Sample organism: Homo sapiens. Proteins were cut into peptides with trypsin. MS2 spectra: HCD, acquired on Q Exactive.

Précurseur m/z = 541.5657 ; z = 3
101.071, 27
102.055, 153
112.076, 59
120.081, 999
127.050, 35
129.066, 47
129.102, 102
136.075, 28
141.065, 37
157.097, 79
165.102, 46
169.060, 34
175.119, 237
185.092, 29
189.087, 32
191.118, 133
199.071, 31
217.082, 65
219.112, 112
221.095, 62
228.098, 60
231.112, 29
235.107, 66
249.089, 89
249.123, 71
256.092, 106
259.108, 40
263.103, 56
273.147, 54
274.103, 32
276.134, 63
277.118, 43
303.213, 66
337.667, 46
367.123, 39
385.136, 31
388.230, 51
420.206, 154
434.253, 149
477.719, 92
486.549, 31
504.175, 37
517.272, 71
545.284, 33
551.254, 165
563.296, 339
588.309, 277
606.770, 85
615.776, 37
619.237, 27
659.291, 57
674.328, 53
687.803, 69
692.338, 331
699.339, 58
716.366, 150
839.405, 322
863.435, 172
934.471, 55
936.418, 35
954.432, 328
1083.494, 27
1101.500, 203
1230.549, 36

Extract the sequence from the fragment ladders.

Converting the precursor at m/z 541.5657 (3+) to neutral mass gives 1621.675 Da.

Stepping through the y ions from the C-terminus, beginning from water plus a proton (19.018):
y1 175.119: +156.101 = R
y2 303.213: +128.094 = K
y3 434.253: +131.040 = M
y4 563.296: +129.043 = E
y5 692.338: +129.042 = E
y6 839.405: +147.067 = F
y7 954.432: +115.027 = D
y8 1101.500: +147.068 = F
y9 1230.549: +129.049 = E
Delta mass, final y ion to intact peptide (MH+): 392.13 = unidentified residues

Partial sequence: [gap 392.13]EFDFEEMKR.

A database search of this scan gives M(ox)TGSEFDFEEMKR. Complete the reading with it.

Gap 392.13 -> M(ox)TGS (392.137)
Calculated mass 1621.675 Da; observed 1621.675 Da.

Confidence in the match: firm
Peak labels: y1 at 175.119, y2 at 303.213, y3 at 434.253, y4 at 563.296, y5 at 692.338, y6 at 839.405, y6++ at 420.206, y7 at 954.432, y7++ at 477.719, y8 at 1101.500, y8++ at 551.254, y9 at 1230.549, y9++ at 615.776, y10++ at 659.291, y11++ at 687.803, b2 at 249.089, y4-H2O at 545.284, y4-H2O++ at 273.147, y5-H2O at 674.328, y5-H2O++ at 337.667, y7-H2O at 936.418, y8-H2O at 1083.494, y9-H2O++ at 606.770, b2-CH4SO at 185.092, b5-H2O at 504.175, a2 at 221.095, SE-CO internal at 189.087, SE-H2O internal at 199.071, SE internal at 217.082, FD-CO internal at 235.107, EF-CO internal at 249.123, GSE-H2O internal at 256.092, EF-H2O internal at 259.108, FD internal at 263.103, GSE internal at 274.103, EF internal at 277.118, Imm-E at 102.055, Imm-F at 120.081